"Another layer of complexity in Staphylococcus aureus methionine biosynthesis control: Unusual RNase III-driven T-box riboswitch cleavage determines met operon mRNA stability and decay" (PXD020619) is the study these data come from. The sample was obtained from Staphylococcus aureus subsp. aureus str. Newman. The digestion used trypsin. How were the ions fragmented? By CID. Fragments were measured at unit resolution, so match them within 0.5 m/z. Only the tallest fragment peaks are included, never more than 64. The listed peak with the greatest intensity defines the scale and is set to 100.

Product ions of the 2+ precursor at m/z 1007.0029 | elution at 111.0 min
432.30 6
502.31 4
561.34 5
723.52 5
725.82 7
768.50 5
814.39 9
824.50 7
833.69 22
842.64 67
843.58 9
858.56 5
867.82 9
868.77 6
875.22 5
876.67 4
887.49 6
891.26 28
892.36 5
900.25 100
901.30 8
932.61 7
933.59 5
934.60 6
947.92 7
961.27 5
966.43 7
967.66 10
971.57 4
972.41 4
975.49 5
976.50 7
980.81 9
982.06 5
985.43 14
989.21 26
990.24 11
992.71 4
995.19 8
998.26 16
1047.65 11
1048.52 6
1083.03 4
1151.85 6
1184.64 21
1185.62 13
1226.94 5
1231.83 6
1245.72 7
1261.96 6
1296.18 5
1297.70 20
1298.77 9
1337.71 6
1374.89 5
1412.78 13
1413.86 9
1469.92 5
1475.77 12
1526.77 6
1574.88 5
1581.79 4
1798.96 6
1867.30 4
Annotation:
432.30  y4
561.34  y5
814.39  y14++
833.69  y15-H2O++ or b15-NH3++
842.64  y15++
891.26  y16-H2O++
900.25  y16++
932.61  y8
933.59  y8 M+1
966.43  b9
998.26  p-H2O++
1047.65  y9
1048.52  y9 M+1
1184.64  y10
1185.62  y10 M+1
1297.70  y11
1298.77  y11 M+1
1412.78  y12
1413.86  y12 M+1
1581.79  b14
1798.96  y16
Potential peptides:
#1 TIN[+0.9840]GTLDLHDELEETLAK (confidence 75%)
#2 other (confidence 25%)